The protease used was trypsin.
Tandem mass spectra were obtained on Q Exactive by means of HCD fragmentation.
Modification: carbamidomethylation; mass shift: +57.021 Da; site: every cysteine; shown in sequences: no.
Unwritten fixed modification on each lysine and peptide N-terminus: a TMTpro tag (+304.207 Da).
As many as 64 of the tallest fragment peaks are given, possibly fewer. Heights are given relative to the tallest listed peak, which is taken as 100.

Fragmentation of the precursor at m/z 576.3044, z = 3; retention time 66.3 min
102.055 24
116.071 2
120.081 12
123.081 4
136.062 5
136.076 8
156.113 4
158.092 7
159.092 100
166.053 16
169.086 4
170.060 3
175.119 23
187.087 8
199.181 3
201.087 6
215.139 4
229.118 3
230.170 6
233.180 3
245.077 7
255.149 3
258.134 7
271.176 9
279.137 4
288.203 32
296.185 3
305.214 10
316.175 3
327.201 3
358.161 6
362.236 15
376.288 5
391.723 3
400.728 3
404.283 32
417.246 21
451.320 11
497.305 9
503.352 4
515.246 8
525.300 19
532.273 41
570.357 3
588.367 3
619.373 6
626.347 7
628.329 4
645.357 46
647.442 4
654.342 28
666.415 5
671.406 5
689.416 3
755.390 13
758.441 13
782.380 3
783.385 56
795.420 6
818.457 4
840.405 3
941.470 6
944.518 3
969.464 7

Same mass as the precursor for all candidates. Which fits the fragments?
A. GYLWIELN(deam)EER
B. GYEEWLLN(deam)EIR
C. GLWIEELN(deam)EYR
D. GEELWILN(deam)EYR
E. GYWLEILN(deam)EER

The answer is GYEEWLLN(deam)EIR, option B.

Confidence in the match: 99%
Interpreted peaks: 102.055 E immonium, 136.076 Y immonium, 158.092 y1-NH3, 159.092 W immonium, 175.119 y1, 229.118 internal LN(deam), 245.077 internal N(deam)E, 271.176 y2-NH3, 288.203 y2, 305.214 intact tag, 358.161 internal LN(deam)E, 362.236 b1, 417.246 y3, 497.305 a2, 515.246 y4-NH3, 525.300 b2, 532.273 y4, 626.347 a3, 628.329 y5-NH3, 645.357 y5, 654.342 b3, 755.390 a4, 758.441 y6, 783.385 b4, 941.470 a5, 944.518 y7, 969.464 b5